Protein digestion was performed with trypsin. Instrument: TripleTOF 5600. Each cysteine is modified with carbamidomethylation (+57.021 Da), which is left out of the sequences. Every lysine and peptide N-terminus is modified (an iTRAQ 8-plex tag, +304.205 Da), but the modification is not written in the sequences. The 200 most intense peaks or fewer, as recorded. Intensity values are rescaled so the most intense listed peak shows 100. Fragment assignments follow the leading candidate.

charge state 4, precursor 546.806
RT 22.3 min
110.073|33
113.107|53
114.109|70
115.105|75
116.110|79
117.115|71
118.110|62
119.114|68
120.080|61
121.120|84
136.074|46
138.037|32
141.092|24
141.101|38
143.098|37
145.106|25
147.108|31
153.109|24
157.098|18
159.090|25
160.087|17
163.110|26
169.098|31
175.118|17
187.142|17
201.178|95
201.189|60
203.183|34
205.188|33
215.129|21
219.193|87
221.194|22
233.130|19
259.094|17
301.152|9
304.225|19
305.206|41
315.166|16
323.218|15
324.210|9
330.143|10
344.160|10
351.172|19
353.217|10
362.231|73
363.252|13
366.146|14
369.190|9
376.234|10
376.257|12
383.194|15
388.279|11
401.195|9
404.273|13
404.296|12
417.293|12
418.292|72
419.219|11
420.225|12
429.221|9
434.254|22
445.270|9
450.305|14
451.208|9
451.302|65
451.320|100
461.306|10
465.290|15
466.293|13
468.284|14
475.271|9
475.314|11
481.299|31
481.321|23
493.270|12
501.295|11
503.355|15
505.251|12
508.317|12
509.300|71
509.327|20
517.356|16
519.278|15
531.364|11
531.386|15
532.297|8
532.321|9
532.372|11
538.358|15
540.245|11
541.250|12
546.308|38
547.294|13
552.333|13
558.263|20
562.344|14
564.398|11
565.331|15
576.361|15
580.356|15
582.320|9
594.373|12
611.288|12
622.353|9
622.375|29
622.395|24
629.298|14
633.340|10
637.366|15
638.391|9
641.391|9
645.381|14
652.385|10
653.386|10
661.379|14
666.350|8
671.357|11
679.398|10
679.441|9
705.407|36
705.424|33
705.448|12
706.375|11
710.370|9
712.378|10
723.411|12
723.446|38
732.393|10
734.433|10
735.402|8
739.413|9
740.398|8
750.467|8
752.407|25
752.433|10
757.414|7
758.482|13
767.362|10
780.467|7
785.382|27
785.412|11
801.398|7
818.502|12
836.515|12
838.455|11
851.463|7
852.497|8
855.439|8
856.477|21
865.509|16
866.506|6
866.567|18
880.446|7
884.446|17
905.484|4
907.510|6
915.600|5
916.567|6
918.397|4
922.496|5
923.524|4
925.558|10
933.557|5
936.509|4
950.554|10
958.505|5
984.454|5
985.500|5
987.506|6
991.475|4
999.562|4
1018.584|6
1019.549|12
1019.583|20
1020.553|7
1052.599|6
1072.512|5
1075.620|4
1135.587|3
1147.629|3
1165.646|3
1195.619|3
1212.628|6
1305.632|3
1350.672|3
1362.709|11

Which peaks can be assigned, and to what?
[(451.320, "y1 +K"), (580.356, "y2 +E"), (752.407, "y4 +N(deam)G"), (851.463, "y5 +V"), (922.496, "y6 +A"), (1019.583, "y7 +P"), (1147.629, "y8 +Q"), (838.455, "y13++"), (362.231, "b1 +G"), (509.300, "b2 +F"), (622.395, "b3 +L"), (723.446, "b4 +T"), (836.515, "b5 +I"), (950.554, "b6 +N"), (1165.646, "b8 +SQ"), (562.344, "y2-H2O"), (905.484, "y6-NH3"), (666.350, "y10-NH3++"), (705.424, "b4-H2O"), (818.502, "b5-H2O"), (481.299, "a2"), (315.166, "int. INS"), (383.194, "int. PAVN(deam)"), (113.107, "tag reporter"), (114.109, "tag reporter"), (115.105, "tag reporter"), (116.110, "tag reporter"), (117.115, "tag reporter"), (118.110, "tag reporter"), (119.114, "tag reporter"), (121.120, "tag reporter")]

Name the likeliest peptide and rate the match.
GFLTINSQPAVN(deam)GEK
Est. probability: 95%

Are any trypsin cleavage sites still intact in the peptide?
Zero.

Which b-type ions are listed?
b1, b2, b3, b4, b5, b6 and b8.